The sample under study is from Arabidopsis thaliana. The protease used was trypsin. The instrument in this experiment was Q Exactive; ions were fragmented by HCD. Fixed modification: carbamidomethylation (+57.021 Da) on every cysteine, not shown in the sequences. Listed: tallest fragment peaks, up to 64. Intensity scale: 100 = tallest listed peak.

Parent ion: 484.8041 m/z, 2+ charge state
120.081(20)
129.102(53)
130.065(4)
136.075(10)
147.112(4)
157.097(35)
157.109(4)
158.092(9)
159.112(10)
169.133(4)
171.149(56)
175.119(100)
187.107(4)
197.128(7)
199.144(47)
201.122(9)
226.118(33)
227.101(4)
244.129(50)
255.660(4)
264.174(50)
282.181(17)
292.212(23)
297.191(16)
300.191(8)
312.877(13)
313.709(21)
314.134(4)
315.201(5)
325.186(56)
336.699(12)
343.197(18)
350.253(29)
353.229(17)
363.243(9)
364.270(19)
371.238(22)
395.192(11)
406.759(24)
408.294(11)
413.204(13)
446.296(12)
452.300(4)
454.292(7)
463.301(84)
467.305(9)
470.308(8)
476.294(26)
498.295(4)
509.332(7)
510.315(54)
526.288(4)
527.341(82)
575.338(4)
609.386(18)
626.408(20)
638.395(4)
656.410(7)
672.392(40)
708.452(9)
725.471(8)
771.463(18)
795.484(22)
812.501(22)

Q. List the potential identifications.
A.
- [Carbamyl]-LSVVPVRR | 0.90

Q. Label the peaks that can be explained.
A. 129.102 [a1] | 157.097 [b1] | 157.109 [y1-H2O] | 158.092 [y1-NH3] | 159.112 [internal SV-CO] | 169.133 [internal VP-CO] | 171.149 [internal VV-CO] | 175.119 [y1] | 187.107 [internal SV] | 197.128 [internal VP] | 199.144 [internal VV] | 226.118 [b2-H2O] | 244.129 [b2] | 255.660 [y4-NH3++] | 264.174 [y4++] | 313.709 [y5++] | 315.201 [a3] | 325.186 [b3-H2O] | 343.197 [b3] | 353.229 [internal PVR] | 363.243 [y6++] | 406.759 [y7++] | 452.300 [internal VPVR] | 476.294 [p-NH3++] | 509.332 [y4-H2O] | 510.315 [y4-NH3] | 527.341 [y4] | 609.386 [y5-NH3] | 626.408 [y5] | 708.452 [y6-NH3] | 725.471 [y6] | 795.484 [y7-NH3]

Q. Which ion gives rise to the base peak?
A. Ion y1 is the peak at m/z 175.119: the last residue (R), charge 1+.

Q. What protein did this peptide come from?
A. Small ribosomal subunit protein uS5y/uS5u/uS5v (RPS2B, Q93VB8), residues 153 to 160; the same sequence is also encoded elsewhere (other genes: 9).